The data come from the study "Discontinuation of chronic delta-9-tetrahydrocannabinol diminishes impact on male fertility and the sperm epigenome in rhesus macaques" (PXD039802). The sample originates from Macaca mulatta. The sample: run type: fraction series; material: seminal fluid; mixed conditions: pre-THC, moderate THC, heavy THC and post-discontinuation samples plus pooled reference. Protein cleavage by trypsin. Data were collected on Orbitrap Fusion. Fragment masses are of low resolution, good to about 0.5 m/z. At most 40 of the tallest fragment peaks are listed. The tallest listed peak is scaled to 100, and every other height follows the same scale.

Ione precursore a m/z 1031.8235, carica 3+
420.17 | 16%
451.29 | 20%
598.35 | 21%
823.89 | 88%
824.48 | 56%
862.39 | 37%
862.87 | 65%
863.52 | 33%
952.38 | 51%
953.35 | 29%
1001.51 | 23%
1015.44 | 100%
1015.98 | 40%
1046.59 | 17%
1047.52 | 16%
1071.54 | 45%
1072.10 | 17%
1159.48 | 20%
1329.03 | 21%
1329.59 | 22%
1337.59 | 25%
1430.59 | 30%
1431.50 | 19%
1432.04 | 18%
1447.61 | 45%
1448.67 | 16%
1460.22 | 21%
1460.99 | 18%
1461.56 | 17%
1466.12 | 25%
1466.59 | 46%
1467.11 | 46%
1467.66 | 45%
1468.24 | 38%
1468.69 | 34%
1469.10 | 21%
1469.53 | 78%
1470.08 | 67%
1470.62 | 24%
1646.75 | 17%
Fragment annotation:
| m/z | ion |
|---|---|
| 420.17 | b1 |
| 451.29 | y1 |
| 598.35 | y2 |
| 823.89 | b8^2 |
| 952.38 | b5 |
| 953.35 | b5 13C |
| 1001.51 | y5 |
| 1071.54 | y12^2 |
| 1159.48 | y7 |
| 1329.03 | y16-NH3^2 or y16-H2O^2 |
| 1337.59 | y16^2 |
| 1447.61 | y9 |
| 1448.67 | y9 13C |
| 1646.75 | b8 |
Best match: [+304.2071]-DQEC[+57.0215]DK[+304.2071]FN[+0.9840]QC[+57.0215]GTC[+57.0215]NEFK[+304.2071]
Conf.: medium
Runners-up: [+304.2071]-DQEC[+57.0215]DK[+304.2071]FNQ[+0.9840]C[+57.0215]GTC[+57.0215]NEFK[+304.2071] (very low)
Measured neutral mass: 3092.449 Da